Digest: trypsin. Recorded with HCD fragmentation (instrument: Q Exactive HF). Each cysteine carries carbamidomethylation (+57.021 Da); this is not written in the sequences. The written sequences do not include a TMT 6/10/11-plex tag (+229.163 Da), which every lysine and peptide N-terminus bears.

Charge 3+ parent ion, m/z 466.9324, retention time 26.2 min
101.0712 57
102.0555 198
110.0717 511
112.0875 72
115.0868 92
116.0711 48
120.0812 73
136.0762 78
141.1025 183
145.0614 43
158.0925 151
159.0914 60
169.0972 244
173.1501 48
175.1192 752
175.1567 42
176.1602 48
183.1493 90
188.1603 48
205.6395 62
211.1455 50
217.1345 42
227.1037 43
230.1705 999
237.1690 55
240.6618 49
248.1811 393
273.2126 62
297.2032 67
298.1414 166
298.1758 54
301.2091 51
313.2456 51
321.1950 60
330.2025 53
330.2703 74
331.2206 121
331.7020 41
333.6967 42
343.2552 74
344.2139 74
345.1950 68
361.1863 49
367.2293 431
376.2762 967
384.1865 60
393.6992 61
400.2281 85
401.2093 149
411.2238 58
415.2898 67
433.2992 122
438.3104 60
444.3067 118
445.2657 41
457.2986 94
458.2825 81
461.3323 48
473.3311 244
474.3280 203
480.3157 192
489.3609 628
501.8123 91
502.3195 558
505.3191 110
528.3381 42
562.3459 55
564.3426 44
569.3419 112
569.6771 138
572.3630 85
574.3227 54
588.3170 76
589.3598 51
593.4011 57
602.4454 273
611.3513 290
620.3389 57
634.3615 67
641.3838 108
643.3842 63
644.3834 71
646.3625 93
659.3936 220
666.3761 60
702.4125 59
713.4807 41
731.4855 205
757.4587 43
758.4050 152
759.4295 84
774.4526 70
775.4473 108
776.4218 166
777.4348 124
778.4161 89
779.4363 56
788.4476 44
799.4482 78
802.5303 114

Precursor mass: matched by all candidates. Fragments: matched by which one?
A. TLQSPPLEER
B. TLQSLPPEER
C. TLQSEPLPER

Candidate C, TLQSEPLPER. Number of matched b and y ions: 5 for A, 5 for B and 8 for C.

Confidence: 99%
Explained peaks: 175.1192 [y1] | 401.2093 [y3] | 611.3513 [y5] | 331.2206 [b1] | 444.3067 [b2] | 572.3630 [b3] | 659.3936 [b4] | 788.4476 [b5] | 158.0925 [y1-NH3] | 384.1865 [y3-NH3] | 641.3838 [b4-H2O] | 101.0712 [immonium Q] | 102.0555 [immonium E] | 112.0875 [immonium R-NH3] | 230.1705 [tag ion]